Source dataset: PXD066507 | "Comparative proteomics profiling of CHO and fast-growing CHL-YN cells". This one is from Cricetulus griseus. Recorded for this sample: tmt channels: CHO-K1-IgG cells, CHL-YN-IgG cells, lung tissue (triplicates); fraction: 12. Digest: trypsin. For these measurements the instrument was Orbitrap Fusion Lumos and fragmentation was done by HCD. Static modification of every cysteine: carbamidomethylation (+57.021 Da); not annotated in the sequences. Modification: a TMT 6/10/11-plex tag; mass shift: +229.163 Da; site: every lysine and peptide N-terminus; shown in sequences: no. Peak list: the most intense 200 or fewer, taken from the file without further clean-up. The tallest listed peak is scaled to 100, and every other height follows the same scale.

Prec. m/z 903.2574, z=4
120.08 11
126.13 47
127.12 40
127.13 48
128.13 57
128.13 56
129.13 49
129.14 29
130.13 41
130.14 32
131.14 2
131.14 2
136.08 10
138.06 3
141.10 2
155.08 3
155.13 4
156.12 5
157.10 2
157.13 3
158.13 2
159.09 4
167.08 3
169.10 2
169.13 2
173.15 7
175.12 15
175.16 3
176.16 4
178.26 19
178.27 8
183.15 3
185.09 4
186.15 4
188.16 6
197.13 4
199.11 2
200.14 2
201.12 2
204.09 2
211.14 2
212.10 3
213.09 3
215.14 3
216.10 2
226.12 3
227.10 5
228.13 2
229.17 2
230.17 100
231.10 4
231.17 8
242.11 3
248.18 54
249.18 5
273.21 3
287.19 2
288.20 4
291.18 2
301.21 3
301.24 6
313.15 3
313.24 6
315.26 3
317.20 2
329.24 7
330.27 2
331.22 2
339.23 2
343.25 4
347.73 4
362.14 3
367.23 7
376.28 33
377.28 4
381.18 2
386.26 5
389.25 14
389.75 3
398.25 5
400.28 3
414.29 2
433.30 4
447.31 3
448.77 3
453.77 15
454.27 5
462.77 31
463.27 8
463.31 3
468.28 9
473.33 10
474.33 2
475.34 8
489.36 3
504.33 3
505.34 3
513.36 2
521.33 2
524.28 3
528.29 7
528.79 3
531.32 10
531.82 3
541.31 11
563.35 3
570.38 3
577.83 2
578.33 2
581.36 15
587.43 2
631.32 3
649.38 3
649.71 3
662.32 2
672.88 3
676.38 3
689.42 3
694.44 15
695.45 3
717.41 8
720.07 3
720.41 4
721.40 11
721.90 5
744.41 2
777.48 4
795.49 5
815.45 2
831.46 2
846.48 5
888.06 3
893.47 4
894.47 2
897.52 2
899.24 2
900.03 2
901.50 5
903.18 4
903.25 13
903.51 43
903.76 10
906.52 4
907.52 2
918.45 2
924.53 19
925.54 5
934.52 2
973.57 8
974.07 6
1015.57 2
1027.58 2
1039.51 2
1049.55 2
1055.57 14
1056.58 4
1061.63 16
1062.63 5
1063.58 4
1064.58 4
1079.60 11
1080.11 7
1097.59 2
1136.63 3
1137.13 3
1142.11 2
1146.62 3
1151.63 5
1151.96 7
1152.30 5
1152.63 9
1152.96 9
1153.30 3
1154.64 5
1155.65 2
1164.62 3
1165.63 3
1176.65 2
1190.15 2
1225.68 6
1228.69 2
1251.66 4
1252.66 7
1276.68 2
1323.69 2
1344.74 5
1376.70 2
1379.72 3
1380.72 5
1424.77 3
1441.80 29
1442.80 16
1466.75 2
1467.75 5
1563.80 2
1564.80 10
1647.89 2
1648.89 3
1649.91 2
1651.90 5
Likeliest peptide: HTLITEMVALNPDFKPPADYKPPATR [very high]
Modified residues: only the fixed ones | Molecular formula: C157[13C]12H268N37[15N]3O44S | Calculated mass: 3608.9997 Da | Share of listed intensity explained: 69% | Backbone bonds with an ion: 19 of 25 | Precursor neutral mass: 3609.000 Da
Assigned peaks:
230.17 tag ion
128.13 reporter
128.13 reporter
129.13 reporter
127.13 reporter
126.13 reporter
903.51 precursor++++ iso1
130.13 reporter
127.12 reporter
130.14 reporter
462.77 b6++
129.14 reporter
1441.80 y11+
924.53 b6+
1061.63 y7+
1442.80 y11+ iso1
453.77 b6-H2O++
581.36 b3+
694.44 b4+
175.12 y1+
389.25 b5-H2O++
1055.57 b7+
903.25 precursor++++
541.31 y5+
721.40 y11++
120.08 imm. F
1079.60 y15++
136.08 imm. Y
531.32 y7++
903.76 precursor++++ iso2
468.28 b2+
973.57 y13++
463.27 b6++ iso1
717.41 PDFK internal
231.17 tag ion iso1
367.23 b1+
528.29 b7++
1080.11 y15++ iso1
974.07 y13++ iso1
1225.68 b9+
1344.74 y10+
721.90 y11++ iso1
925.54 b6+ iso1
398.25 b5++
1154.64 b8+
1062.63 y7+ iso1
901.50 PPADYK internal
795.49 b5+
454.27 b6-H2O++ iso1
720.41 y15+++ iso1
185.09 PD-CO internal
197.13 TL-H2O internal
1056.58 b7+ iso1
906.52 b6-H2O+
347.73 b4++
231.10 TE internal
777.48 b5-H2O+
505.34 FK internal
649.71 y13+++ iso1
1136.63 y16++
1424.77 y11-NH3+
213.09 PD internal
215.14 TL internal
528.79 b7++ iso1
362.14 TEM internal
524.28 y5-NH3+
672.88 y10++
1137.13 y16++ iso1
649.38 y13+++
389.75 b5-H2O++ iso1
720.07 y15+++
531.82 y7++ iso1
563.35 b3-H2O+
695.45 b4+ iso1
212.10 NP internal
169.10 PA internal
1228.69 y18++
900.03 y12++
1176.65 y8+
228.13 LN internal
291.18 b3++
141.10 PA-CO internal
1155.65 b8+ iso1
577.83 b8++
200.14 LN-CO internal
339.23 a1+
131.14 reporter
1027.58 a7+
521.33 YK internal
578.33 b8++ iso1
131.14 reporter
381.18 PPAD internal
907.52 b6-H2O+ iso1